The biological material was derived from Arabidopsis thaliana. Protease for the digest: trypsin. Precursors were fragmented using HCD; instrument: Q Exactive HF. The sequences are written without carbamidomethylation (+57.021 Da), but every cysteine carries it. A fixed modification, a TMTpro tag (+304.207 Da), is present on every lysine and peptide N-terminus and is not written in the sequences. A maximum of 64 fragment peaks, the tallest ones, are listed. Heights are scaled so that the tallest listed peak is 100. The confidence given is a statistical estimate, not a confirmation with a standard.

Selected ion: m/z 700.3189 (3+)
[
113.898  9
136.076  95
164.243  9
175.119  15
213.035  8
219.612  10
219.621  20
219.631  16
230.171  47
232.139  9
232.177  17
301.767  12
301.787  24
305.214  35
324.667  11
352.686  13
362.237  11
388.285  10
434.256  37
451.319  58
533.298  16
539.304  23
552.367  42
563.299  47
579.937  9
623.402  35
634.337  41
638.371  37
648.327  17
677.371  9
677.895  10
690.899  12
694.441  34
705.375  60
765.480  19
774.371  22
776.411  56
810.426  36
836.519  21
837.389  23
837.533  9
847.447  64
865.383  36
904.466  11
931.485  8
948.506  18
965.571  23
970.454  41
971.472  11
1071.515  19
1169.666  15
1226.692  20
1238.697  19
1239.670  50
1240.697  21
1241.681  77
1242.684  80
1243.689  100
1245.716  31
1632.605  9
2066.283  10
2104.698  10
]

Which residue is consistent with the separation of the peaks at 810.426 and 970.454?
gap=160.028; residue=cysteine (C) with carbamidomethylation; residue mass=160.031

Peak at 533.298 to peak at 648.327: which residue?
The interval measures 115.029 and matches aspartate (D), residue mass 115.027.

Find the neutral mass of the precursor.
From (m/z − 1.00728) × 3 we get 2097.935 Da.

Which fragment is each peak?
175.119: y(1) +R
539.304: y(5)
638.371: y(6) +V
810.426: y(8) +GD
970.454: y(9) +C
1071.515: y(10) +T
362.237: b(1) +G
533.298: b(3) +GN
648.327: b(4) +D
865.383: b(6) +GC
837.389: a(6)
136.076: imm(Y)
305.214: tag ion

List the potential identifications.
GGNDGCYTCGDVGHVAR [confident, 99%]

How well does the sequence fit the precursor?
From the calculated m/z, 700.3166, an error of +3.2 ppm follows.

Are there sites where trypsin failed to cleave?
There are none.